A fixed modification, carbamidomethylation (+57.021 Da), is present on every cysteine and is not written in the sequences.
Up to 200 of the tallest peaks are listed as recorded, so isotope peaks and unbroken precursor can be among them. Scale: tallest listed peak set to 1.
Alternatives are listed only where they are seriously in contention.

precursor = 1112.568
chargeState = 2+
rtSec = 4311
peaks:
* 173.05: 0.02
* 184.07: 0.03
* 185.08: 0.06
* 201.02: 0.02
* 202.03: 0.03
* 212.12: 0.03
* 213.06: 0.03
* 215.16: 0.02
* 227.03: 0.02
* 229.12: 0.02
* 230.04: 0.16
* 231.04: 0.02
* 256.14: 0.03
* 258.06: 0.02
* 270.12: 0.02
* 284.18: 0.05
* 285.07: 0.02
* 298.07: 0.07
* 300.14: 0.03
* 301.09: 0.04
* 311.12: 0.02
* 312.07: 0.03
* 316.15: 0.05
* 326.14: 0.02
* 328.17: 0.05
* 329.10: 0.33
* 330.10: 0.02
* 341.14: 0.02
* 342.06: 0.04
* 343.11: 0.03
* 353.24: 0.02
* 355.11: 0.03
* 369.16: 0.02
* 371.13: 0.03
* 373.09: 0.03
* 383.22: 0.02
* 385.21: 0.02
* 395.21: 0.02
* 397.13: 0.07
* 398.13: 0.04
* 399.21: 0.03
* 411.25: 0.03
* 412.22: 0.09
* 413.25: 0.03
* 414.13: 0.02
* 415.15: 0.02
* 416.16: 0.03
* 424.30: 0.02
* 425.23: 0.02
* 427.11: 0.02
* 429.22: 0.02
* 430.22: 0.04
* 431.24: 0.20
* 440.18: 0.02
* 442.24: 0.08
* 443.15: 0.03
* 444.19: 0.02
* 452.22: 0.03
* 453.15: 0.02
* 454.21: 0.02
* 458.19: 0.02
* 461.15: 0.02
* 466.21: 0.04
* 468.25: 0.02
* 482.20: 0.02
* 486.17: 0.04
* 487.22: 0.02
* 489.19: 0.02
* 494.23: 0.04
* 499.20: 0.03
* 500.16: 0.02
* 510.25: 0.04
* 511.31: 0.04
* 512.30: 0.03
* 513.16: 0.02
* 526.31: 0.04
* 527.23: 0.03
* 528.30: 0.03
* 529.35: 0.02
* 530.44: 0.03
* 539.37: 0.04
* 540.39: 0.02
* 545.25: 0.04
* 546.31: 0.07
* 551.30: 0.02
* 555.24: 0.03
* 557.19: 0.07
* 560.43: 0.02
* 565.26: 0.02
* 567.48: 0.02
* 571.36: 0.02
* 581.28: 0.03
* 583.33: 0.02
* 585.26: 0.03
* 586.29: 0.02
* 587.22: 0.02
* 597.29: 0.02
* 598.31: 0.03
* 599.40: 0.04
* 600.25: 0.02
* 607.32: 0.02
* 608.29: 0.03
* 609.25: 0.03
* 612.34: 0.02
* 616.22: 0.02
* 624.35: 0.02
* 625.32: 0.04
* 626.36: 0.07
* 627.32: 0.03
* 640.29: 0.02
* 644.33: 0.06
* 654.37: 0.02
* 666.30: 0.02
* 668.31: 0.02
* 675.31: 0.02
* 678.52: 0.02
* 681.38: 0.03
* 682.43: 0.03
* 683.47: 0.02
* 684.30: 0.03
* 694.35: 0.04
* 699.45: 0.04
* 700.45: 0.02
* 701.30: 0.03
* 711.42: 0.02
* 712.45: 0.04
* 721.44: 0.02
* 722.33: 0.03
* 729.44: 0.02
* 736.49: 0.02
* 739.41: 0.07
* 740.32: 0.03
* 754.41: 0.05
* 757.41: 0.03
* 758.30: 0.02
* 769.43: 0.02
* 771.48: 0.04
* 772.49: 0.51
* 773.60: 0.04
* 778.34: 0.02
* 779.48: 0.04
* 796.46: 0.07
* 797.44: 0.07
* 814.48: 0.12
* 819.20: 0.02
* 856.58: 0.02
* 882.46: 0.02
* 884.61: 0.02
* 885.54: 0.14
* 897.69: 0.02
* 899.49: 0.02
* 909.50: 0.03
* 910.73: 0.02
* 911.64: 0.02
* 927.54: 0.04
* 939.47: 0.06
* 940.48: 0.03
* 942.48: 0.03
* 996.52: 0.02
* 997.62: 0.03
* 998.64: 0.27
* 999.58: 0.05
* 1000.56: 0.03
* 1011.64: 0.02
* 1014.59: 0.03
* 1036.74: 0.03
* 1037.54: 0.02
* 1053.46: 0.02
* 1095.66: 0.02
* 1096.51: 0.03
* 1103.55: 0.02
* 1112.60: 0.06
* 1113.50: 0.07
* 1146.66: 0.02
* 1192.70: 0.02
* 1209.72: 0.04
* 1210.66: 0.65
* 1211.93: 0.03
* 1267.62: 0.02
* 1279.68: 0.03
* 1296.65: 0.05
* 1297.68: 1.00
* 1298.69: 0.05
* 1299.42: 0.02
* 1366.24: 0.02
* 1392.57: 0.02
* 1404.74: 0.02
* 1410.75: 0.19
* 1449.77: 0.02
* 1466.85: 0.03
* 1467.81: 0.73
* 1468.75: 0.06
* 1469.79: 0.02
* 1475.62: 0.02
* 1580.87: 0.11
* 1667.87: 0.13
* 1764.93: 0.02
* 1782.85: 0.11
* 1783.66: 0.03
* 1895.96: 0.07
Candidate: NDVLDSLGISPDLLPEDFVR[Label:13C(6)15N(4)]
Confidence: 0.99
Not ruled out: none
Modifications: a heavy SILAC label on R20
Elemental formula: C92[13C]6H156N20[15N]4O34
Monoisotopic mass: 2223.1298 Da
Source protein: SUMO-activating enzyme subunit 1 (SAE1, Q9UBE0)
Position in protein: 274-293
Measured neutral mass: 2223.121 Da
Order not shown by the fragments: N1-D2, P11-D12
Peaks accounted for:
185.08	y1
202.03	a2
212.12	b2-18
230.04	b2
284.18	y2
301.09	a3
311.12	b3-18
312.07	b3-17
329.10	b3
425.23	b4-17
431.24	y3
442.24	b4
443.15	b4 M+1
546.31	y4
557.19	b5
626.36	b6-18
644.33	b6
675.31	y5
729.44	a7
739.41	b7-18
754.41	y6-18
757.41	b7
772.49	y6
773.60	y6 M+1
796.46	b8-18
797.44	b8-17
814.48	b8
885.54	y7
909.50	b9-18
927.54	b9
996.52	b10-18
998.64	y8
999.58	y8 M+1
1014.59	b10
1210.66	y10
1279.68	y11-18
1297.68	y11
1298.69	y11 M+1
1410.75	y12
1467.81	y13
1468.75	y13 M+1
1580.87	y14
1667.87	y15
1782.85	y16
1783.66	y16 M+1
1895.96	y17

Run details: The sample is from Homo sapiens. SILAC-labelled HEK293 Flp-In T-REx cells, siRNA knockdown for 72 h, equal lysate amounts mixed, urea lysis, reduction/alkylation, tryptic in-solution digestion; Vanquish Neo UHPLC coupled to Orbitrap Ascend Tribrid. The proteins had been digested by trypsin. The measurements used Orbitrap Ascend as the mass spectrometer and HCD for fragmentation. Fragment masses are of low resolution, good to about 0.5 m/z.